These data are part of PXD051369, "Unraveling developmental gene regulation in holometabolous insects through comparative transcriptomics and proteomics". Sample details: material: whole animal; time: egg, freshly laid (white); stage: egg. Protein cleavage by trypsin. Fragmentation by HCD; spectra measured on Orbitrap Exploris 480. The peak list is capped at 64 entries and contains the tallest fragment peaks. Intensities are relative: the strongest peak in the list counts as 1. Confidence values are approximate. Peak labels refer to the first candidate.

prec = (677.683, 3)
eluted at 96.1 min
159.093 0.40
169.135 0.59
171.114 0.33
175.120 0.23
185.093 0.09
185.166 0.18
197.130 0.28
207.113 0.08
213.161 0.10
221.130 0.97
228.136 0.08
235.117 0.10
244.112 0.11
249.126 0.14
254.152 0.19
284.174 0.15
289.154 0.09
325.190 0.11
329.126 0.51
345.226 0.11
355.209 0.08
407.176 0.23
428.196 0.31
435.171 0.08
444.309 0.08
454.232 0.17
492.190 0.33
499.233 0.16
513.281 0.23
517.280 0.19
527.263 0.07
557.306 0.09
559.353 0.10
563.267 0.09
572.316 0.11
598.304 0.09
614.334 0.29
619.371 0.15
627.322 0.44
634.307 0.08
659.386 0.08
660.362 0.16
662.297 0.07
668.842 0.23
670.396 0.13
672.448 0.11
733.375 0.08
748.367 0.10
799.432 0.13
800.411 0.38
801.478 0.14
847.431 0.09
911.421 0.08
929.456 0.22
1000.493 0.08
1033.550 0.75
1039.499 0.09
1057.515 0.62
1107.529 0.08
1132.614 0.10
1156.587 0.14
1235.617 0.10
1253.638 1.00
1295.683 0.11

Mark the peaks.
175.120 (y_1), 345.226 (y_3), 557.306 (y_5), 670.396 (y_6), 799.432 (y_7), 1033.550 (y_9), 517.280 (y_9²⁺), 1132.614 (y_10), 1295.683 (y_11), 249.126 (b_2), 221.130 (a_2)

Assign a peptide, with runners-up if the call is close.
TFDGTTLYVPHELPDAVR [almost certain, 99%]

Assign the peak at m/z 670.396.
m/z 670.396 corresponds to y_6, i.e. the last 6 residues (LPDAVR), charge 1+.

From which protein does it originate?
Piwi-like protein Ago3 (AGO3, A9ZSZ2), residues 224 to 241 (other genes whose proteins hold it: 2).